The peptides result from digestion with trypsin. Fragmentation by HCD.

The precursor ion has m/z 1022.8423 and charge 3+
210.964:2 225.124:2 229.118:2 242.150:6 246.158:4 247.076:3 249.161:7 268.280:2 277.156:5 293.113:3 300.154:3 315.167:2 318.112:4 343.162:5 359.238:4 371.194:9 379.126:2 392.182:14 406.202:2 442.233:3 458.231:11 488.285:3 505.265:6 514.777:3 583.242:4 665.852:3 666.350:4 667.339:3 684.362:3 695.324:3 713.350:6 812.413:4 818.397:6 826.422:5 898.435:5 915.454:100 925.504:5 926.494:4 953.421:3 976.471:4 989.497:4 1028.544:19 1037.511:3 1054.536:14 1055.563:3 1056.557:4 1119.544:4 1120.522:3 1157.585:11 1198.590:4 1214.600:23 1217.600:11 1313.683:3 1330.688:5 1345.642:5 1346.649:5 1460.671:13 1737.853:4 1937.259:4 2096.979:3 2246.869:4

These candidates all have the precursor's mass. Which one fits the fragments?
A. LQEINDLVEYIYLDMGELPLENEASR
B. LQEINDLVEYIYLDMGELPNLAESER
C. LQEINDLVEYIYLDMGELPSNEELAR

Choice C, LQEINDLVEYIYLDMGELPSNEELAR. A count of matched b and y ions gives 17 for A, 17 for B and 20 for C.

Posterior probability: 99%
Identified fragments:
| m/z | ion |
|---|---|
| 246.158 | y2 |
| 359.238 | y3 |
| 488.285 | y4 |
| 818.397 | y7 |
| 915.454 | y8 |
| 458.231 | y8^2+ |
| 1028.544 | y9 |
| 514.777 | y9^2+ |
| 1157.585 | y10 |
| 1214.600 | y11 |
| 1345.642 | y12 |
| 1460.671 | y13 |
| 242.150 | b2 |
| 371.194 | b3 |
| 713.350 | b6 |
| 826.422 | b7 |
| 925.504 | b8 |
| 1054.536 | b9 |
| 1217.600 | b10 |
| 1330.688 | b11 |
| 898.435 | y8-NH3 |
| 225.124 | b2-NH3 |
| 695.324 | b6-H2O |
| 1037.511 | b9-NH3 |
| 1313.683 | b11-NH3 |
| 229.118 | int. DL |
| 247.076 | int. DM |
| 249.161 | int. YI-CO |
| 277.156 | int. YI |
| 293.113 | int. EY |
| 300.154 | int. GEL |
| 318.112 | int. MGE |
| 343.162 | int. IND |
| 392.182 | int. VEY |
| 442.233 | int. NDLV |
| 505.265 | int. LVEY |
| 1346.649 | y12 isotope |